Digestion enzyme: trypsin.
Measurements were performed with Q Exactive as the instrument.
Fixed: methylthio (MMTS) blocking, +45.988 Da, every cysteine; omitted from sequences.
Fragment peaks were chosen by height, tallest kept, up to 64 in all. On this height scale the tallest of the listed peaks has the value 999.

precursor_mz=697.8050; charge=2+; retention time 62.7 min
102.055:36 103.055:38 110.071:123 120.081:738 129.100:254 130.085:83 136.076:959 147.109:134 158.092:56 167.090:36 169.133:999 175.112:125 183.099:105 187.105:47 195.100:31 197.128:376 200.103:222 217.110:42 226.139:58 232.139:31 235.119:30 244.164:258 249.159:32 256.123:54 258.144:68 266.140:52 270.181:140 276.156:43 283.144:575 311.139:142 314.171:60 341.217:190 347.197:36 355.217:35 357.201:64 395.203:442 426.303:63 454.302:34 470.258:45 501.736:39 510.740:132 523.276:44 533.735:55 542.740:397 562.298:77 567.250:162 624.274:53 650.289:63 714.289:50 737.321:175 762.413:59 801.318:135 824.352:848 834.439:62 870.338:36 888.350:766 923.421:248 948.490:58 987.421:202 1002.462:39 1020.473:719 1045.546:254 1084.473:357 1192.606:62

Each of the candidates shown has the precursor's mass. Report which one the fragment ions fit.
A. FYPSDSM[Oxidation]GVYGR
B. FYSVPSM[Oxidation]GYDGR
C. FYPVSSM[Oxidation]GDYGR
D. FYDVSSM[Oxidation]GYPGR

The answer is FYPVSSM[Oxidation]GDYGR, option C.

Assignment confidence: very high
Annotated peaks: 120.081: F immonium; 136.076: Y immonium; 158.092: y_1-NH3; 169.133: PV-CO internal; 197.128: PV internal; 232.139: y_2; 283.144: a_2; 311.139: b_2; 395.203: y_3; 510.740: y_10-CH4SO++; 533.735: y_10-H2O++; 542.740: y_10++; 567.250: y_5; 624.274: y_11++; 650.289: y_6-CH4SO; 714.289: y_6; 737.321: y_7-CH4SO; 801.318: y_7; 824.352: y_8-CH4SO; 870.338: y_8-H2O; 888.350: y_8; 923.421: y_9-CH4SO; 987.421: y_9; 1020.473: y_10-CH4SO; 1084.473: y_10